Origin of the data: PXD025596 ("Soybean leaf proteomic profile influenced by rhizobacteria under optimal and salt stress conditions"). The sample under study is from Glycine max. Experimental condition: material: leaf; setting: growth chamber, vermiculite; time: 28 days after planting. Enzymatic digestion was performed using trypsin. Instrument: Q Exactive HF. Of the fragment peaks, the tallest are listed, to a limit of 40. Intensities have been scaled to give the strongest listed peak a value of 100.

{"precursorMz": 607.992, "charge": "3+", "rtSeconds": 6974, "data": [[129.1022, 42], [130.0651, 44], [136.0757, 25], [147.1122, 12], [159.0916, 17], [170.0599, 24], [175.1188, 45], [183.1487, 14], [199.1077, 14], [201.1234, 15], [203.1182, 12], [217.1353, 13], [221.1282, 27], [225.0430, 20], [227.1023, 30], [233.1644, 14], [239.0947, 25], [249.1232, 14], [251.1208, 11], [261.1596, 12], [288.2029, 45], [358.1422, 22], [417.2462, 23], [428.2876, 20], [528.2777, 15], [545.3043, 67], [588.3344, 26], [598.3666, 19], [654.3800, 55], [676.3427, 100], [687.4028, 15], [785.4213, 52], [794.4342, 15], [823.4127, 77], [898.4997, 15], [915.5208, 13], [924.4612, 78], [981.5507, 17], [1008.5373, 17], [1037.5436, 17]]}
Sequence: KVVTPEMLTFMQELR
Estimated confidence: 0.99
Molecular formula: C81H136N20O23S2; Explained intensity: 66%; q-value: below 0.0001; Neutral mass: 1820.954 Da; Residues the ladder does not order: K1-T4, P5-E6
Fragment ions: 175.1188 -> y1, 288.2029 -> y2, 417.2462 -> y3, 545.3043 -> y4, 676.3427 -> y5, 823.4127 -> y6, 924.4612 -> y7, 1037.5436 -> y8, 428.2876 -> b4, 654.3800 -> b6, 785.4213 -> b7, 898.4997 -> b8, 528.2777 -> y4-NH3, 981.5507 -> b9-H2O, 199.1077 -> internal TP, 201.1234 -> internal VT, 221.1282 -> internal TF-CO, 227.1023 -> internal PE, 249.1232 -> internal TF, 358.1422 -> internal PEM